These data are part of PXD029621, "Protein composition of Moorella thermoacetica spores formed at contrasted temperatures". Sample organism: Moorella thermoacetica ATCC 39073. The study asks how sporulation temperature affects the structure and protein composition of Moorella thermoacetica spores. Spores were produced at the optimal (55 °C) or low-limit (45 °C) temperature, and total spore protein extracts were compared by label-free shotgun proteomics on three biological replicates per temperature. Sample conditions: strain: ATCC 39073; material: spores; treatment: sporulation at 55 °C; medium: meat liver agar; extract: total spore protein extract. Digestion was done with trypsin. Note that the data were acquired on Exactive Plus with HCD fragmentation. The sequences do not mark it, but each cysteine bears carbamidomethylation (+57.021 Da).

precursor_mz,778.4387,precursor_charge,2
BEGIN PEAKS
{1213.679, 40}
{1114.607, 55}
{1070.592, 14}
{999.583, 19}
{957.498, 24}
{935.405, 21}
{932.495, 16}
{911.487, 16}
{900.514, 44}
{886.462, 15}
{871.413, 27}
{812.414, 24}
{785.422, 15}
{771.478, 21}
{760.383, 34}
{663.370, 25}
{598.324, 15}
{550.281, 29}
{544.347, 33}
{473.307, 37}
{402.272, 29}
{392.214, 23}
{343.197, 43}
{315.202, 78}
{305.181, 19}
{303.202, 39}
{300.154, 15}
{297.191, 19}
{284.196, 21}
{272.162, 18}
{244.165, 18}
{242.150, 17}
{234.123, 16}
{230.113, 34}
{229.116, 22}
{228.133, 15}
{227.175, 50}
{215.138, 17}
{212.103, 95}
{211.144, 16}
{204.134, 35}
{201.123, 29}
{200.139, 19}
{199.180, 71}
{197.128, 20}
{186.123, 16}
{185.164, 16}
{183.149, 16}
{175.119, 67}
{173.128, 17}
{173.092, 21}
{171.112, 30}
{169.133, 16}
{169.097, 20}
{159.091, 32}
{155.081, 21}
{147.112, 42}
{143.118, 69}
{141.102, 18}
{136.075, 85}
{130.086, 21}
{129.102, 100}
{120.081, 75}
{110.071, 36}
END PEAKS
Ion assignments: none made
Peptide candidates: no confident match
Precursor neutral mass: 1554.863 Da